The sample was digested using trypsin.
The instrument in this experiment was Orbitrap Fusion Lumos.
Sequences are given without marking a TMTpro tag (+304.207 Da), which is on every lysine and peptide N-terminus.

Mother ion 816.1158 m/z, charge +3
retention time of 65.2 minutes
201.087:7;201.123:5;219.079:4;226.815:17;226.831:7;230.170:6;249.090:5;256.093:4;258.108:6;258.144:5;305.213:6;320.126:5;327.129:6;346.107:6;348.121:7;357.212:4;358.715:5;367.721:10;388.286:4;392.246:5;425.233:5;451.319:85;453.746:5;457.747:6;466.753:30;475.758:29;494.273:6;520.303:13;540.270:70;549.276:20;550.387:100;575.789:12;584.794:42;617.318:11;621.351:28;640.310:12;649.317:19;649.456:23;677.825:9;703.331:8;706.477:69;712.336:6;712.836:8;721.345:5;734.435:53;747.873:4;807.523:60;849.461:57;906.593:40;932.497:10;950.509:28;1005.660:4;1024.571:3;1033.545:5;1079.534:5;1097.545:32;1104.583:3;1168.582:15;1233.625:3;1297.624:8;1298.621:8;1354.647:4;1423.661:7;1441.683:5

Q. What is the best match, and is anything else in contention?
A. SQTLDTM(ox)AEGSVVTGVVK
Chance of being right: 99%

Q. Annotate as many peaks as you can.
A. 201.087: int. AE | 201.123: int. VT | 219.079: int. M(ox)A | 249.090: int. TM(ox) | 258.108: int. AEG | 258.144: int. VTG | 305.213: cleaved tag | 320.126: int. TM(ox)A | 348.121: int. M(ox)AE | 357.212: int. VVTG | 392.246: b1 | 451.319: y1 | 520.303: b2 | 550.387: y2 | 621.351: b3 | 649.456: y3 | 706.477: y4 | 734.435: b4 | 807.523: y5 | 849.461: b5 | 906.593: y6 | 932.497: b6-H2O | 950.509: b6 | 1005.660: y7 | 1033.545: b7-CH4SO | 1079.534: b7-H2O | 1097.545: b7 | 1104.583: b8-CH4SO | 1168.582: b8 | 1233.625: b9-CH4SO | 1297.624: b9 | 1298.621: b9 13C | 1354.647: b10 | 1423.661: b11-H2O | 1441.683: b11

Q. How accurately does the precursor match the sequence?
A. With a calculated m/z of 816.1167, the error comes to -1.1 ppm.

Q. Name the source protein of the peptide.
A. Small ribosomal subunit protein bS1 (rpsA, Q6MP05), residues 216 to 233.

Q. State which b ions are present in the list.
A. b1, b2, b3, b4, b5, b6, b7, b8, b9, b10 and b11.

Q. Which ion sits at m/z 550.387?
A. For m/z 550.387, the assignment is y2: the last 2 residues (VK), charge 1+.